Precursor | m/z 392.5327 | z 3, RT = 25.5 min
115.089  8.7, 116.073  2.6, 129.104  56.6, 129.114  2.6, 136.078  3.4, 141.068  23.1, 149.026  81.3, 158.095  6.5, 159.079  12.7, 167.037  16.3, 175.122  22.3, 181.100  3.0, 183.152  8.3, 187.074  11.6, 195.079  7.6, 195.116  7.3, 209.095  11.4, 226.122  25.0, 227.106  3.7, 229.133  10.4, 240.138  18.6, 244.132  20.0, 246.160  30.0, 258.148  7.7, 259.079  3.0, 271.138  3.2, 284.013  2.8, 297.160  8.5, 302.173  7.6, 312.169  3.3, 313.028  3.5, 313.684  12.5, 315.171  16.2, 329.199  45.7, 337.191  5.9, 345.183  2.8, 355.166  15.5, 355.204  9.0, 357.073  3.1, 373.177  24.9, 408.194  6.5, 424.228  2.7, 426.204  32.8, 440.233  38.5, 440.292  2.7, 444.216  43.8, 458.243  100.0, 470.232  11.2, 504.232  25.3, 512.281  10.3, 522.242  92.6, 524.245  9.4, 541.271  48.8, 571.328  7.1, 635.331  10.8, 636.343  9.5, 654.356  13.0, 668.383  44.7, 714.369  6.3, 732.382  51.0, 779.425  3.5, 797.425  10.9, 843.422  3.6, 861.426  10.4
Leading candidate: ADKEPLEM[Oxidation]AR (99%)
PTMs: oxidation on M8
Calculated monoisotopic mass: 1174.5652 Da
Error: +9.4 ppm
Cleavages seen: 7 of 9
Source protein: Transcription factor Gibbin (AHDC1, Q5TGY3)
Residues: 1514-1523
Species: Homo sapiens
What each peak is: R immonium 129.114 | y1-NH3 158.095 | a2 159.079 | y1 175.122 | b2 187.074 | int EP-H2O 209.095 | int EP 227.106 | y2-NH3 229.133 | int KE-H2O 240.138 | int DK 244.132 | y2 246.160 | int KE 258.148 | b5^2 271.138 | b3-H2O 297.160 | b3 315.171 | y3-CH4SO 329.199 | int KEP-H2O 337.191 | int DKE-H2O 355.166 | int KEP 355.204 | int DKE 373.177 | b4-H2O 426.204 | b4 444.216 | y4-CH4SO 458.243 | int DKEP 470.232 | y4-H2O 504.232 | y4 522.242 | b5-NH3 524.245 | b5 541.271 | y5-CH4SO 571.328 | y5 635.331 | b6-H2O 636.343 | b6 654.356 | y6-CH4SO 668.383 | y6-H2O 714.369 | y6 732.382 | y7-CH4SO 797.425 | y7-H2O 843.422 | y7 861.426

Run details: Sampled organism(s): Homo sapiens. Enzymatic digestion was performed using trypsin. The peptide ions were fragmented by HCD.